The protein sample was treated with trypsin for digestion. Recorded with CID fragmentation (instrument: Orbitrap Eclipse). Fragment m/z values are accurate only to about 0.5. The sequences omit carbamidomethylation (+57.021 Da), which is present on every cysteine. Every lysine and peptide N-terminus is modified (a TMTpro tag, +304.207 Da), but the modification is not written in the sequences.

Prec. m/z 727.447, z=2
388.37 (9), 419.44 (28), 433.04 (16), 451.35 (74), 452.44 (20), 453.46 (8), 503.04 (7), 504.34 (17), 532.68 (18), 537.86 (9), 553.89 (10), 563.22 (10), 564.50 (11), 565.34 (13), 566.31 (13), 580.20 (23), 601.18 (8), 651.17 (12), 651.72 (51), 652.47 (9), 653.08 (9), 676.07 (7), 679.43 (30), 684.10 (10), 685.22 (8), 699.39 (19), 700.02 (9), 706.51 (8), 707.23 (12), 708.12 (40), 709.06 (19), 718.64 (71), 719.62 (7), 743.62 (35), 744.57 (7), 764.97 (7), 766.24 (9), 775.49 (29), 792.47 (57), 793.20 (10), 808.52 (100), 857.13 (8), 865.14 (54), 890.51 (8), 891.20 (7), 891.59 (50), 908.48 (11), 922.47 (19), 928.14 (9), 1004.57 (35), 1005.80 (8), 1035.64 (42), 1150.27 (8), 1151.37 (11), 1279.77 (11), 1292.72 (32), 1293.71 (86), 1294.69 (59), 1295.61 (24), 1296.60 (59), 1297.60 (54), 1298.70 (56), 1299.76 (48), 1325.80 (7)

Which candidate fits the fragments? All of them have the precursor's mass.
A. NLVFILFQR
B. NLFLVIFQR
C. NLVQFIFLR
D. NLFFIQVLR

The peptide is NLFLVIFQR (B). Looking at matched b and y ions, we get 10 for A, 13 for B, 5 for C and 8 for D.

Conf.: almost certain
What each peak is:
- 388.37: y6++
- 504.34: a2+
- 563.22: y4+
- 679.43: b3+
- 718.64: p-H2O++
- 775.49: y6+
- 792.47: b4+
- 891.59: b5+
- 922.47: y7+
- 1004.57: b6+
- 1035.64: y8+
- 1279.77: b8+